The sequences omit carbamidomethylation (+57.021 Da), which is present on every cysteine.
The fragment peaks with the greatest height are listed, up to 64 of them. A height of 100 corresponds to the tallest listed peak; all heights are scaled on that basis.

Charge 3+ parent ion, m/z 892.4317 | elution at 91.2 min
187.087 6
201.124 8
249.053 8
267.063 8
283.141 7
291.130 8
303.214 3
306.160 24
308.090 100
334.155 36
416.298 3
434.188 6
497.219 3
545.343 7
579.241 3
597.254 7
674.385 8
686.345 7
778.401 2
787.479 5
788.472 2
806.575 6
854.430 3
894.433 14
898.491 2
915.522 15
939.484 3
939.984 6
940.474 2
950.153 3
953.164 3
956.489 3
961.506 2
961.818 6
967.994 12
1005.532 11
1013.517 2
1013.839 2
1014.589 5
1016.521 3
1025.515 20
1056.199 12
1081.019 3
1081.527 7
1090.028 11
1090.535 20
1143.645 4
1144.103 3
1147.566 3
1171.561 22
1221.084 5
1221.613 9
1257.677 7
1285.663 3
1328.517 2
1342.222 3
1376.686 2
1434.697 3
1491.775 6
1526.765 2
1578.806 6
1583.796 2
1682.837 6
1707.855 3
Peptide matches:
1. FWYEN[Deamidated]GGLESSFNEVQIEEIRK (90%)
Molecular formula: C121H175N29O40
Calculated mass: 2674.2551 Da
Error: +6.8 ppm
Protein's organism: Ixodes scapularis
Order not shown by the fragments: F1-W2, G7-L8, S11-F12, Q16-I17, R21-K22
Peak identities:
ion	m/z
y2	303.214
a2	306.160
b2	334.155
y3	416.298
b3	497.219
y4	545.343
y5	674.385
y14++	854.430
y7-NH3	898.491
y7	915.522
y16++	939.484
y17++	967.994
y8	1014.589
y18++	1025.515
y19-H2O++	1081.019
y19-NH3++	1081.527
y19++	1090.028
y19++ M+1	1090.535
y9	1143.645
y20++	1171.561
y10	1257.677
y12	1491.775
y13	1578.806
y14	1707.855

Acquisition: The sample: organism: Ixodes scapularis; material: saliva. The digestion used trypsin. The instrument used was Q Exactive.